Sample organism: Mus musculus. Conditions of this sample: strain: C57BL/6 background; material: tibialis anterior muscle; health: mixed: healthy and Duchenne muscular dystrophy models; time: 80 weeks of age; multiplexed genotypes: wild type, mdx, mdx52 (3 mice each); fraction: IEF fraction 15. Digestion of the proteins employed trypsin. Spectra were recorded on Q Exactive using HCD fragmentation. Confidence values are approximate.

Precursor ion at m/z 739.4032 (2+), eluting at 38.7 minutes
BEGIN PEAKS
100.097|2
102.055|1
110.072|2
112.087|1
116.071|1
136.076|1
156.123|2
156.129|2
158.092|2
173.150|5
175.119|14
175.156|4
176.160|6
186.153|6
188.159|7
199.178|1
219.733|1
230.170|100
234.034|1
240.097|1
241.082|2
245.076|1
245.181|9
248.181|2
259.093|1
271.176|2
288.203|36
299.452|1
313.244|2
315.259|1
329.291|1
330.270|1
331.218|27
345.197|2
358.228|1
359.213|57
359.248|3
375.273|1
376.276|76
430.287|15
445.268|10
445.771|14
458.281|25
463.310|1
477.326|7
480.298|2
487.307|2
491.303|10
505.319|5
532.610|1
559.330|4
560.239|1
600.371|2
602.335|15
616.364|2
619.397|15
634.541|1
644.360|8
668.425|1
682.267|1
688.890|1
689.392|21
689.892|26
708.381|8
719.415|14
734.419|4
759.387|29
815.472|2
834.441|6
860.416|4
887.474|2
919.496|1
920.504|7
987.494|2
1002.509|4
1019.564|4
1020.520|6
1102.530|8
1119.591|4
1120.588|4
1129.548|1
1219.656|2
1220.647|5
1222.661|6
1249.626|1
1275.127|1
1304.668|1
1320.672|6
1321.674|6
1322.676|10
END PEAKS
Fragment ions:
| m/z | ion |
|---|---|
| 376.276 | y1 |
| 491.303 | y2 |
| 719.415 | y3 |
| 834.441 | y4 |
| 1020.520 | y5 |
| 1119.591 | y6 |
| 359.213 | b1 |
| 458.281 | b2 |
| 644.360 | b3 |
| 759.387 | b4 |
| 987.494 | b5 |
| 1102.530 | b6 |
| 359.248 | y1-NH3 |
| 1002.509 | y5-H2O |
| 331.218 | a1 |
| 430.287 | a2 |
| 616.364 | a3 |
| 102.055 | imm E |
| 230.170 | cleaved tag |
| 1120.588 | y6 M+1 |
Peptide call: [TMT6plex]-EVWDK[Succinyl]DK[TMT6plex]
Posterior probability: 90%
Elemental formula: C61[13C]8H106N12[15N]2O21
Monoisotopic mass: 1476.7866 Da
Mass error: +3.5 ppm
Observed mass: 1476.792 Da
Residues whose order the peaks leave open: none